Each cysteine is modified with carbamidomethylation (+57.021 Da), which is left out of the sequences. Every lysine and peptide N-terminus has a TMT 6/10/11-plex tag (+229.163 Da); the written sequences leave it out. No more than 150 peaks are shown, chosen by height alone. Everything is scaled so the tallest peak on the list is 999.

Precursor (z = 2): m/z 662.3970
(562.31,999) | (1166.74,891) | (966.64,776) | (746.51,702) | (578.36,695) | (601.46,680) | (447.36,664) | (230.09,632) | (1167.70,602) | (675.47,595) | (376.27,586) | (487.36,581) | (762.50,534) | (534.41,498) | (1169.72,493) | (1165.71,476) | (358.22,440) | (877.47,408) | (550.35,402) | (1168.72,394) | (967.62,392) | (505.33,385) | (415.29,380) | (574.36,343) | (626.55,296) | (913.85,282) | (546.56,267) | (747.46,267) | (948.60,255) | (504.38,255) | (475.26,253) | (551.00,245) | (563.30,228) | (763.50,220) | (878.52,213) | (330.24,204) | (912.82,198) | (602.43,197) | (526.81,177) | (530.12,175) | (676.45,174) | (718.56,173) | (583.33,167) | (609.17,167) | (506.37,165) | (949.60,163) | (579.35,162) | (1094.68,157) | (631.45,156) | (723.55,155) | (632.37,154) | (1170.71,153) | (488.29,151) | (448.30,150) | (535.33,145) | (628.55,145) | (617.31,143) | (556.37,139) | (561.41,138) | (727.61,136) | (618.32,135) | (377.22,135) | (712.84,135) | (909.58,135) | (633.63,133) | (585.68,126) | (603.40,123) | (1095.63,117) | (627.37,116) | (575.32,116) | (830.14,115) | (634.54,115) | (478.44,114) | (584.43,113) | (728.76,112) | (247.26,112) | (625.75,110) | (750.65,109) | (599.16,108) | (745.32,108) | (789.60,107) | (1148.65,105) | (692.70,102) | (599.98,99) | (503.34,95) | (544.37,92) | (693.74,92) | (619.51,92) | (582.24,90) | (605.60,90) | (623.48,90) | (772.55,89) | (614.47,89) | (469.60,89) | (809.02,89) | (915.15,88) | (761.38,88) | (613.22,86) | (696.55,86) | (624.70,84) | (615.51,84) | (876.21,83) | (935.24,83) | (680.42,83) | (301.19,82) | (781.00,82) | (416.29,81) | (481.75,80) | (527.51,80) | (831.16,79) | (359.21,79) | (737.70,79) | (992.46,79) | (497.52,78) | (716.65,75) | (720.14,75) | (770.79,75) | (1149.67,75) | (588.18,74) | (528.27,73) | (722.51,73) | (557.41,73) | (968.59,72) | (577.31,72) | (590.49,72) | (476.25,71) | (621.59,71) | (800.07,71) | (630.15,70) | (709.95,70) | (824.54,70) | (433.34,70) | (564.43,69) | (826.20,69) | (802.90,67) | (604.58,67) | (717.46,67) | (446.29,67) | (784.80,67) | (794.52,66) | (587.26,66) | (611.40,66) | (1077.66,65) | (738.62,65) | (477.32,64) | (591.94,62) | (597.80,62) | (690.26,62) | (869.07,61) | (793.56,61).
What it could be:
1) QGFLAMAK (firm)
Chemical formula: C55[13C]8H104N12[15N]2O14S
Theoretical neutral mass: 1322.7786 Da
Protein match: Uncharacterized protein (PECAL_3P08310, A0A8J2SFF2)
Location: 34-41
Neutral mass: 1322.779 Da
Fragment annotation: a1 at 330.24; b1 at 358.22; y1 at 376.27; y1 13C at 377.22; b2 at 415.29; b2 13C at 416.29; y2 at 447.36; y2 13C at 448.30; a3 at 534.41; b3-H2O at 544.37; b3 at 562.31; b3 13C at 563.30; y3 at 578.36; y3 13C at 579.35; b4 at 675.47; b4 13C at 676.45; b5 at 746.51; b5 13C at 747.46; y5 at 762.50; y5 13C at 763.50; b6 at 877.47; b6 13C at 878.52; y6 at 909.58; b7 or y7-H2O at 948.60; y7 at 966.64; y7 13C at 967.62

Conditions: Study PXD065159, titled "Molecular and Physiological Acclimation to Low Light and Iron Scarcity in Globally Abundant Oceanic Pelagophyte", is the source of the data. organism=Pelagomonas calceolata. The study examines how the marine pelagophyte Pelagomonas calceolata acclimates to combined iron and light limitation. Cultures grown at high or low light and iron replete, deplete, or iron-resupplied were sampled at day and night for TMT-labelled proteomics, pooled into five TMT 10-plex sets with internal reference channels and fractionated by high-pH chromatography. Sample details: strain: CCMP1756; material: cells; medium: Aquil synthetic seawater; mixed conditions: iron replete, deplete and resupply at high and low light, day and night, plus pooled reference; fraction: 9. Enzyme used for proteolysis: trypsin. MS instrument: LTQ Orbitrap Velos | fragmentation: CID. Fragment tolerance: 0.5 m/z.